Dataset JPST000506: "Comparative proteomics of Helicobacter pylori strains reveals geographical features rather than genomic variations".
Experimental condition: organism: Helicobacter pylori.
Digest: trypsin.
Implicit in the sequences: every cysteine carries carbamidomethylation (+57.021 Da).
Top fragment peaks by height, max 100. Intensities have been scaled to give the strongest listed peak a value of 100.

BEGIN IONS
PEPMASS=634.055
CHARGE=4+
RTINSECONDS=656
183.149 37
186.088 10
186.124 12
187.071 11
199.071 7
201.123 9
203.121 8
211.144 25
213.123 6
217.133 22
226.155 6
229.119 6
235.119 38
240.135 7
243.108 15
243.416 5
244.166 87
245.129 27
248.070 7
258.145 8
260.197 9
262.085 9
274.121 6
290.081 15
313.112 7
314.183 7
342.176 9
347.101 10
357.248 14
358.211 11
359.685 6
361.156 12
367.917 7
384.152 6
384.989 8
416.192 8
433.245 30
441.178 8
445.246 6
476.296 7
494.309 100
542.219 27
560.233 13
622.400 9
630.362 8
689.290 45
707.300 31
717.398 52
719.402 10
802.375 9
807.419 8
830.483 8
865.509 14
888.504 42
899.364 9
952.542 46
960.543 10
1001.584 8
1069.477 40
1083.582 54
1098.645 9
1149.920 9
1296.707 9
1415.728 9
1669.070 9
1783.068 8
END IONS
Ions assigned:
int GAG 186.09
int GAN 243.11
y2 260.20
int GANV 342.18
int CEG 347.10
int ANVM 416.19
y4-H2O 476.30
y4 494.31
b7-H2O 542.22
b7 560.23
y5 622.40
b8-H2O 689.29
b8 707.30
b9-H2O 802.38
y7 865.51
y8 952.54
y9 1083.58
y11 1296.71
Call: TSGEGAGFLCEGANVMSGWKPHIK (highly likely, 90%)
Mods: only the fixed ones; Elemental formula: C110H169N31O34S2; Theoretical neutral mass: 2532.1890 Da; Bonds covered: 9 of 23; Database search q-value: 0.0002; Neutral mass: 2532.191 Da; Order not shown by the fragments: T1-G7, L9-A13, N14-V15, G18-W19, P21-H22, I23-K24